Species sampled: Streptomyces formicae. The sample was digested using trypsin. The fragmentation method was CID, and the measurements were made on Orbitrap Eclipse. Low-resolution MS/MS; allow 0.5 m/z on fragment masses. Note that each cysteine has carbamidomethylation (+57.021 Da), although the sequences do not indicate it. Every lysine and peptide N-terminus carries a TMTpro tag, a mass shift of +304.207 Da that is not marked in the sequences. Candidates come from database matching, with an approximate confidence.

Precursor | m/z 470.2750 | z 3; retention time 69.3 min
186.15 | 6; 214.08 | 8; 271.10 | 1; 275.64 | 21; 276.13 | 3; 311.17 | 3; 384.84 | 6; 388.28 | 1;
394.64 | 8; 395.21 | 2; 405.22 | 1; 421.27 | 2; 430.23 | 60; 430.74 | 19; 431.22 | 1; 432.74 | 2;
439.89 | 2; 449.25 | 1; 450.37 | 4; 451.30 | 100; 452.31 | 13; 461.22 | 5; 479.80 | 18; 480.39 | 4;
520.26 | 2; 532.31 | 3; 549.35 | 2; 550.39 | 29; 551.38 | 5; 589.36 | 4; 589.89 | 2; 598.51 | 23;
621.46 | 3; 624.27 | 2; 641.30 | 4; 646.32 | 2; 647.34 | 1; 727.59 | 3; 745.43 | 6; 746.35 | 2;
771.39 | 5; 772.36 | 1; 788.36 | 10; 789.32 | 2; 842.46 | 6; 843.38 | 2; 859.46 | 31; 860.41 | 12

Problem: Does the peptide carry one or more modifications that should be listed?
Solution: Yes, list oxidation on M1.

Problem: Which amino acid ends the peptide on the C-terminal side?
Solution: K, lysine.

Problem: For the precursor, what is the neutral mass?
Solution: First m/z − 1.00728, then × 3: 1407.803 Da.

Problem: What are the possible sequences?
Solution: M[Oxidation]PAGPSPK [highly likely]

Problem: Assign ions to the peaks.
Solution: 275.64 [b2^2], 430.74 [y6^2], 451.30 [y1], 842.46 [y6-H2O], 843.38 [y6-H2O isotope]

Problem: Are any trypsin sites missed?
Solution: Zero missed sites.

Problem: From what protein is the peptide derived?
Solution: NADH-ubiquinone oxidoreductase chain M (KY5_4757, A0A291QEB5), residues 120 to 127 (other genes whose proteins hold it: 1).

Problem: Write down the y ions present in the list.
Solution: y1 and y6.

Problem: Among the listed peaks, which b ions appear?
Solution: b2.